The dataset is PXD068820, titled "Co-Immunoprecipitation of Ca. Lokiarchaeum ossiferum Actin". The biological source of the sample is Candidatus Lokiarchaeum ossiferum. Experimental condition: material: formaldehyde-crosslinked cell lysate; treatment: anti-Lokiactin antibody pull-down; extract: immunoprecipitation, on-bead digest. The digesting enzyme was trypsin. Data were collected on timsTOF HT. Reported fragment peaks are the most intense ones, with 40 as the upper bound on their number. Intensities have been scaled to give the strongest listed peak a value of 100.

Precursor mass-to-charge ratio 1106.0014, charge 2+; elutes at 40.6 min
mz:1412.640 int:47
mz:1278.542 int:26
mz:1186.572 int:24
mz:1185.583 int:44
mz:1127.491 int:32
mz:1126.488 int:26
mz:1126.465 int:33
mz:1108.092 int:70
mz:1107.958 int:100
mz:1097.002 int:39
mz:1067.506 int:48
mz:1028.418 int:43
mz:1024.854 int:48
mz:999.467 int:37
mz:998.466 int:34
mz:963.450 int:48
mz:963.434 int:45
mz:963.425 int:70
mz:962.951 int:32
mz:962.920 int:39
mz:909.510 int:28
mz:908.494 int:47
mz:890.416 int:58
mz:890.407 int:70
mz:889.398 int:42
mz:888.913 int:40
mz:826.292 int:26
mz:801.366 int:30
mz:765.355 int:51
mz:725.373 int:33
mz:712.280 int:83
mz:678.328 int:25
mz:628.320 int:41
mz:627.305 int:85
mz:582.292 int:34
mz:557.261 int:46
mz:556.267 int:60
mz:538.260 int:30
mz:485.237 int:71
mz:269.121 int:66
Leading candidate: GGTAPTAASSGGGIVSDLSCQSCGK, 0.85
Modifications: none
Elemental formula: C87H147N27O36S2
Error: -2.8 ppm
Species: Candidatus Lokiarchaeum
Neutral mass: 2209.988 Da
Interpreted peaks: b8 (627.31), y7 (712.28), b6 (485.24), b4-H2O (269.12), b7 (556.27), y21 2+ isotope (963.45), b14-H2O (1067.51), p-H2O 2+ (1097.00), y22 2+ (998.47), y11 isotope (1127.49), y21 2+ (962.95), b10 (801.37), b7-H2O (538.26), y11 (1126.49)